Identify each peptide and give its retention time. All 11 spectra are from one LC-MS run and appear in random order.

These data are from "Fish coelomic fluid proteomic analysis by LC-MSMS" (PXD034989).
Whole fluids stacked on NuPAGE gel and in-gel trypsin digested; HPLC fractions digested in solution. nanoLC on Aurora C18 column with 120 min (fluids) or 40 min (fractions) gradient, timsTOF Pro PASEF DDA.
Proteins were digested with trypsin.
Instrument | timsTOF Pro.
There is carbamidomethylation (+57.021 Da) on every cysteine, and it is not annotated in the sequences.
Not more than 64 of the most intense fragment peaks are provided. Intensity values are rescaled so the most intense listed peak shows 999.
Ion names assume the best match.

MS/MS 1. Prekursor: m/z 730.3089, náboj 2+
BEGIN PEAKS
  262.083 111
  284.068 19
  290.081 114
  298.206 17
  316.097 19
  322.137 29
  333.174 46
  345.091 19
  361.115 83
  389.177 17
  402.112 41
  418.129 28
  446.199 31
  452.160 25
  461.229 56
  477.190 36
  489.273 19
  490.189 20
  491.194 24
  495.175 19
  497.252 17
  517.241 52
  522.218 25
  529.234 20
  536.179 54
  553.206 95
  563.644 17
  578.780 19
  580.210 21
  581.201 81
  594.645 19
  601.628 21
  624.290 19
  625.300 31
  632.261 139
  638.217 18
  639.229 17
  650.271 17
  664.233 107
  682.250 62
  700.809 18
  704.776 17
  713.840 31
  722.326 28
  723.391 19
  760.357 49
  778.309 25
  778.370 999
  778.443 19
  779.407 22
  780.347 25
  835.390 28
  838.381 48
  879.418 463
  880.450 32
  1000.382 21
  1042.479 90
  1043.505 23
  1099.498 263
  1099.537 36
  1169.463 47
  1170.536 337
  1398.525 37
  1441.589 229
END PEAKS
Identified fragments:
333.174 y3 +ADK
461.229 y4 +Q
624.290 y5 +Y
778.370 y7 +PG
879.418 y8 +T
1042.479 y9 +Y
1099.498 y10 +G
1170.536 y11 +A
290.081 b2 +CE
361.115 b3 +A
581.201 b5 +GY
682.250 b6 +T
760.357 y7-18
664.233 b6-18
262.083 a2
553.206 a5
322.137 internal GYT
446.199 internal PGYQ
517.241 internal PGYQA
632.261 internal PGYQAD
Suggested sequence: CEAGYTPGYQADK
Match probability: 99%
Eluted at 21.2 min

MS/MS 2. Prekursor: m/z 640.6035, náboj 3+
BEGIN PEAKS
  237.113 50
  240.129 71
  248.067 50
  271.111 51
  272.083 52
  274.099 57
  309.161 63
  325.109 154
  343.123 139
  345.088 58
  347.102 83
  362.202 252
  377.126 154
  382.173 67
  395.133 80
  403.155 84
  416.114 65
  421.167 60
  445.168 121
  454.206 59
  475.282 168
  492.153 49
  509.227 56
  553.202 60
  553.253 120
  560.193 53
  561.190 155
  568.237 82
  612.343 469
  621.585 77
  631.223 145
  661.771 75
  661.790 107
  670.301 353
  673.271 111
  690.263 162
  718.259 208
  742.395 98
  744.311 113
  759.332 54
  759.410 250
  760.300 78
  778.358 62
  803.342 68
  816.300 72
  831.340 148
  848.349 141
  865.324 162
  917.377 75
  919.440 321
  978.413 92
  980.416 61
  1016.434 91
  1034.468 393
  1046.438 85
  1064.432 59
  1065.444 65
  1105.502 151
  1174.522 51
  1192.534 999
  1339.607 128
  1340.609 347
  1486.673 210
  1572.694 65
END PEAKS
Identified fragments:
362.202 y3 +SQK
475.282 y4 +L
612.343 y5 +H
759.410 y6 +F
919.440 y7 +C
1034.468 y8 +D
1105.502 y9 +A
553.253 y9^2
1192.534 y10 +S
1339.607 y11 +F
670.301 y11^2
1486.673 y12 +F
347.102 b3 +ADC
509.227 y8-17^2
1174.522 y10-18
661.790 y11-17^2
248.067 internal CS
377.126 internal CSF-18
382.173 internal SFF
395.133 internal CSF
421.167 internal FSAD
560.193 internal DCFH
Suggested sequence: ADCSFFSADCFHLSQK
Match probability: 99%
Eluted at 64.8 min

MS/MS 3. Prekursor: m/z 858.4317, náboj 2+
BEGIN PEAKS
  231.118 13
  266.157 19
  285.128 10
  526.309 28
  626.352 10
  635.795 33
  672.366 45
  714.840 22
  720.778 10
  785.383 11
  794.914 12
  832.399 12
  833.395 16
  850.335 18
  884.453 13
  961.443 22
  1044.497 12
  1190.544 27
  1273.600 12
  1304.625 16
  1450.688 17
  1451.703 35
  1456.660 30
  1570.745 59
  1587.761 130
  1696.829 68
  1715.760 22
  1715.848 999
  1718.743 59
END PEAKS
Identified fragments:
672.366 y5
832.399 y6 +C
961.443 y7 +E
1190.544 y9 +TQ
1450.688 y11 +FL
1587.761 y12 +H
266.157 b2 +KH
526.309 b4 +FL
884.453 b7 +TQE
1044.497 b8 +C
635.795 b10^2 +PE
1456.660 b11 +W
785.383 b12^2 +L
1570.745 y12-17
1715.848 p
Suggested sequence: KHFLTQECPEWLK
Match probability: 99%
Eluted at 42.7 min

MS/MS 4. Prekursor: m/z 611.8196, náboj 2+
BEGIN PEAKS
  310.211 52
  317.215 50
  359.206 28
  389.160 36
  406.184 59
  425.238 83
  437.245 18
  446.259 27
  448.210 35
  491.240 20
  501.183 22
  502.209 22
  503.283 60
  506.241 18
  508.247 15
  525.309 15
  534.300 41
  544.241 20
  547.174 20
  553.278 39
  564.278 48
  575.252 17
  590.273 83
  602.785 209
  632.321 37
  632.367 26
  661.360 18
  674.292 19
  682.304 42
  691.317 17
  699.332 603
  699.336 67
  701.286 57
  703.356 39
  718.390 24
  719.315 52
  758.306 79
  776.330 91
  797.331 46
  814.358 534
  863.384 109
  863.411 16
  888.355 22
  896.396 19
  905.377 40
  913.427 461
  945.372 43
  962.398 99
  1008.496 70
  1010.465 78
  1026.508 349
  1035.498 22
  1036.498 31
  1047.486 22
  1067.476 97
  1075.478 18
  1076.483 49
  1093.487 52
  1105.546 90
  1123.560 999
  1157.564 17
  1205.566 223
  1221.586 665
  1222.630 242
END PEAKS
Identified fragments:
406.184 y3 +CAR
699.336 y6 +HGV
814.358 y7 +D
913.427 y8 +V
1026.508 y9 +L
1123.560 y10 +P
310.211 b3 +VPL
661.360 b6 +VDH
718.390 b7 +G
389.160 y3-17
682.304 y6-17
797.331 y7-17
896.396 y8-17
448.210 y8-18^2
1008.496 y9-18
1105.546 y10-18
553.278 y10-18^2
1222.630 p
425.238 internal PLVD
Suggested sequence: VPLVDHGVCAR
Match probability: 99%
Eluted at 25.4 min

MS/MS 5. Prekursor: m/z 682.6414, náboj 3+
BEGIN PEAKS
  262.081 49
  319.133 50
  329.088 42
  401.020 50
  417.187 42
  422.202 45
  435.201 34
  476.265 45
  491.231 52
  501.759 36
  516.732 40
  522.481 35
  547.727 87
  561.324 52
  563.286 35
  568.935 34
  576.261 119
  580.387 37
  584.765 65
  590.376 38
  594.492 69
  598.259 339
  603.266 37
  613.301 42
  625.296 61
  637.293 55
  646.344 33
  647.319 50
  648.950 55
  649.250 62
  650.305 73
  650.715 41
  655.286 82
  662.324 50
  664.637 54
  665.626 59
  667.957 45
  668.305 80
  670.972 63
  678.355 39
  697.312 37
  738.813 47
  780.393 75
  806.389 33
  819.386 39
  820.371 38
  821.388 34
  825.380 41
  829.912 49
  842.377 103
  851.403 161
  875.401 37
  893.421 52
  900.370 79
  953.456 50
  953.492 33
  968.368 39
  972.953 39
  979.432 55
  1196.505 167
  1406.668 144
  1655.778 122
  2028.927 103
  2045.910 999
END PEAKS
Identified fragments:
435.201 y3 +QCK
655.286 y5 +YG
851.403 y7 +PV
1655.778 y14
972.953 y16^2 +CE
262.081 b2 +TC
842.377 b7
979.432 b8 +H
547.727 b9^2 +D
598.259 b10^2 +T
417.187 y3-18
819.386 y14-18^2
2045.910 p
Suggested sequence: TCEPRPTHDTPVYGQCK
Match probability: 99%
Eluted at 16.0 min

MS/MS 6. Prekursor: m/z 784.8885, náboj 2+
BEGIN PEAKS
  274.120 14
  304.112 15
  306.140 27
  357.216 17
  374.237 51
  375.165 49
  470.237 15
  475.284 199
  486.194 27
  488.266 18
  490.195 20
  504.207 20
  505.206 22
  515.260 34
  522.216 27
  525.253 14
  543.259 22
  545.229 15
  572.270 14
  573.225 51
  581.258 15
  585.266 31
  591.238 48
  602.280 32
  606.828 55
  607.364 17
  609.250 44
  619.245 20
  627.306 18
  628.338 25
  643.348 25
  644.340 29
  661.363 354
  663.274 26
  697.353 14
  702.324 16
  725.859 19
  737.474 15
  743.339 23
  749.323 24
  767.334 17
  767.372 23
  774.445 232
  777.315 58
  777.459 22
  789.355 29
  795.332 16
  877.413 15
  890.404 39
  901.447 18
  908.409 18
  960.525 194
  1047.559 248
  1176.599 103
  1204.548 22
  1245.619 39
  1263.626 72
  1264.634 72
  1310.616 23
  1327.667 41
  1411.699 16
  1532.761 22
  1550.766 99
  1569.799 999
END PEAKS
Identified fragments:
374.237 y3 +NIK
475.284 y4 +T
661.363 y5 +W
774.445 y6 +L
960.525 y7 +W
1047.559 y8 +S
1176.599 y9 +E
1263.626 y10 +S
306.140 b3 +TGF
522.216 b5 +SE
609.250 b6 +S
795.332 b7 +W
908.409 b8 +L
643.348 y5-18
644.340 y5-17
1245.619 y10-18
375.165 b4-18
504.207 b5-18
591.238 b6-18
777.315 b7-18
890.404 b8-18
767.334 a7
304.112 internal SES
515.260 internal LWTN
1264.634 y10 isotope
Suggested sequence: TGFSESWLWTNIK
Match probability: 99%
Eluted at 81.5 min

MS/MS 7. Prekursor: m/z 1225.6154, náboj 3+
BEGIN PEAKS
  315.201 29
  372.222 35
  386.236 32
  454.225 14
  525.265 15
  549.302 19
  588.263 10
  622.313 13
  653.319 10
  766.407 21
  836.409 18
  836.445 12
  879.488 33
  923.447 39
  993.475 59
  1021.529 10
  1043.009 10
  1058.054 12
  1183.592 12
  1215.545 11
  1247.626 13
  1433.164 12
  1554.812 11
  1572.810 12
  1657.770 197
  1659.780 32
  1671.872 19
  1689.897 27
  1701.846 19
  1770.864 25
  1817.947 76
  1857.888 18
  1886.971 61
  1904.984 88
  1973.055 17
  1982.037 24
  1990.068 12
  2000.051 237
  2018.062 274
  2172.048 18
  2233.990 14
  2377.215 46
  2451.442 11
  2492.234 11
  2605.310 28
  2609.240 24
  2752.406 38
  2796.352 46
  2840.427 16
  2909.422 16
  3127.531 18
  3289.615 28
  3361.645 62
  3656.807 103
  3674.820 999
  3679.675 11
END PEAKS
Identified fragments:
315.201 y3 +PAK
386.236 y4 +A
549.302 y5 +Y
836.409 y8 +SEA
923.447 y9 +S
1183.592 y11 +LF
1657.770 y15
1770.864 y16 +L
1857.888 y17 +S
993.475 y18^2 +Q
1043.009 y19^2 +V
2172.048 y20 +S
2796.352 y25
2909.422 y26 +I
454.225 b4
525.265 b5 +A
653.319 b6 +Q
766.407 b7 +L
879.488 b8 +I
1689.897 b15
1817.947 b16 +Q
1904.984 b17 +S
2018.062 b18 +L
1058.054 b19^2 +P
2377.215 b21 +DF
2492.234 b22 +D
2605.310 b23 +L
2752.406 b24 +F
3289.615 b29
1572.810 b14-18
1671.872 b15-18
836.445 b15-18^2
1886.971 b17-18
2000.051 b18-18
1990.068 a18
3674.820 p
588.263 internal PDFDL
Suggested sequence: DPQLAQLIWTHLSSVQSLPDFDLFSSEAYAPAK
Match probability: 99%
Eluted at 100.0 min

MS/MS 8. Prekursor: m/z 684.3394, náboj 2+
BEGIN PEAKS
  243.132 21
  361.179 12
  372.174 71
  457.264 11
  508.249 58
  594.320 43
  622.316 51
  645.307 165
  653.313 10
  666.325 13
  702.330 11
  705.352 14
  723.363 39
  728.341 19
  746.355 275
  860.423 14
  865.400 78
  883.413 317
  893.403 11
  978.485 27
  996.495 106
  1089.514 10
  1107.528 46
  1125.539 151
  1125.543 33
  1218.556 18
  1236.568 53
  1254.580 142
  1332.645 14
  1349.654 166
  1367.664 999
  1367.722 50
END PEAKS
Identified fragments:
361.179 y3 +EGR
508.249 y4 +F
645.307 y5 +H
746.355 y6 +T
883.413 y7 +H
996.495 y8 +I
1125.543 y9 +E
1254.580 y10 +E
243.132 b2 +IE
372.174 b3 +E
622.316 b5 +IH
723.363 b6 +T
860.423 b7 +H
728.341 y6-18
865.400 y7-18
978.485 y8-18
1107.528 y9-18
1236.568 y10-18
705.352 b6-18
594.320 a5
1367.664 p
Suggested sequence: IEEIHTHFEGR
Match probability: 99%
Eluted at 19.8 min

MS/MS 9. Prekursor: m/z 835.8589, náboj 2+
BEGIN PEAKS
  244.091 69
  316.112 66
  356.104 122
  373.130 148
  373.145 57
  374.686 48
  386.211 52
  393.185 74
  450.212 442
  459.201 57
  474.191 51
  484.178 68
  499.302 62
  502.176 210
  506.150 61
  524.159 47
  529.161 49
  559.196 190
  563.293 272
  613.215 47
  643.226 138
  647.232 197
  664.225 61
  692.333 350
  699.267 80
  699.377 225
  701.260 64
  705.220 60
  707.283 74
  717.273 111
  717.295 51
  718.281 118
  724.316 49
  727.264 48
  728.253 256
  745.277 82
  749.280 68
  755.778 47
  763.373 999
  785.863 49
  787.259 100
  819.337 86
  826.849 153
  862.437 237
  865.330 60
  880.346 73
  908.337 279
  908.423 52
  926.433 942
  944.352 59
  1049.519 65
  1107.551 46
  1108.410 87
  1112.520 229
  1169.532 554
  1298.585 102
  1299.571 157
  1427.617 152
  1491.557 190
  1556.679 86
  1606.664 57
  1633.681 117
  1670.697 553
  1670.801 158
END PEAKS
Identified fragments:
393.185 y3 +AM(ox)R
450.212 y4 +G
563.293 y5 +L
692.333 y6 +E
763.373 y7 +A
926.433 y8 +Y
1112.520 y9 +W
1169.532 y10 +G
1298.585 y11 +E
1427.617 y12 +E
1556.679 y13 +E
244.091 b2 +NE
373.130 b3 +E
502.176 b4 +E
559.196 b5 +G
745.277 b6 +W
908.337 b7 +Y
1108.410 b9 +AE
386.211 y4-64
699.377 y7-64
862.437 y8-64
908.423 y8-18
356.104 b3-17
727.264 b6-18
728.253 b6-17
880.346 a7
826.849 p-18^2
1670.697 p
316.112 internal EEG
Suggested sequence: NEEEGWYAELGAM(ox)R
Match probability: 99%
Eluted at 57.5 min

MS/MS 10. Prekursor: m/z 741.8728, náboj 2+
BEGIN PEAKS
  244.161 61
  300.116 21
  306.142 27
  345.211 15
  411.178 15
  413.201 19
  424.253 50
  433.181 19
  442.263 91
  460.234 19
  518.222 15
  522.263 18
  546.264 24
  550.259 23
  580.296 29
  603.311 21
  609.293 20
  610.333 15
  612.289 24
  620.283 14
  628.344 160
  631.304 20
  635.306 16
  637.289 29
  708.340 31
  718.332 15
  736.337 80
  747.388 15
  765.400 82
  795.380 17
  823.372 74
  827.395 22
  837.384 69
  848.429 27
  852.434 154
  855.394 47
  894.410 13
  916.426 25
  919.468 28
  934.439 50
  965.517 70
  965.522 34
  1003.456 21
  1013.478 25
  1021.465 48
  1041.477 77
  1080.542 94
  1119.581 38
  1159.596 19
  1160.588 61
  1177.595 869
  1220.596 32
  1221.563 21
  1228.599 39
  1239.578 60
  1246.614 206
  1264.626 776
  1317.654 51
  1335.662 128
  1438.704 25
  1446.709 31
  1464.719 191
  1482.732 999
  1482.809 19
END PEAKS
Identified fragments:
244.161 y2 +PK
345.211 y3 +T
442.263 y4 +P
628.344 y5 +W
765.400 y6 +H
852.434 y7 +S
965.522 y8 +L
1080.542 y9 +D
1177.595 y10 +P
1264.626 y11 +S
1335.662 y12 +A
306.142 b3 +FAS
518.222 b5 +PD
631.304 b6 +L
718.332 b7 +S
855.394 b8 +H
1041.477 b9 +W
1239.578 b11 +PT
620.283 b11^2
424.253 y4-18
610.333 y5-18
747.388 y6-18
580.296 y10-18^2
1246.614 y11-18
1317.654 y12-18
837.384 b8-18
1221.563 b11-18
603.311 a6
827.395 a8
1013.478 a9
1482.732 p
300.116 internal SPD
411.178 internal SHW
413.201 internal SPDL
550.259 internal PDLSH
736.337 internal PDLSHW
Suggested sequence: FASPDLSHWPTPK
Match probability: 99%
Eluted at 56.9 min

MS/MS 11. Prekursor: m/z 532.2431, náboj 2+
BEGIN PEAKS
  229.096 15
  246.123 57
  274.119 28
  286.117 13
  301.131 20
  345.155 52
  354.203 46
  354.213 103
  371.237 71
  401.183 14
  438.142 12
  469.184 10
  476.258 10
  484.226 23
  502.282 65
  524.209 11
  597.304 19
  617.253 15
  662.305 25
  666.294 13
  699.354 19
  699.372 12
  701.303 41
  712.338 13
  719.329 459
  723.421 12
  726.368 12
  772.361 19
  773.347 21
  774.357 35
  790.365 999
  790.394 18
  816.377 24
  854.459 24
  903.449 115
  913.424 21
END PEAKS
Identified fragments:
371.237 y3 +PVR
502.282 y4 +M
662.305 y5 +C
719.329 y6 +G
790.365 y7 +A
903.449 y8 +L
274.119 b2 +CL
345.155 b3 +A
354.213 y3-17
773.347 y7-17
246.123 a2
Suggested sequence: CLAGCMPVR
Match probability: 99%
Eluted at 31.2 min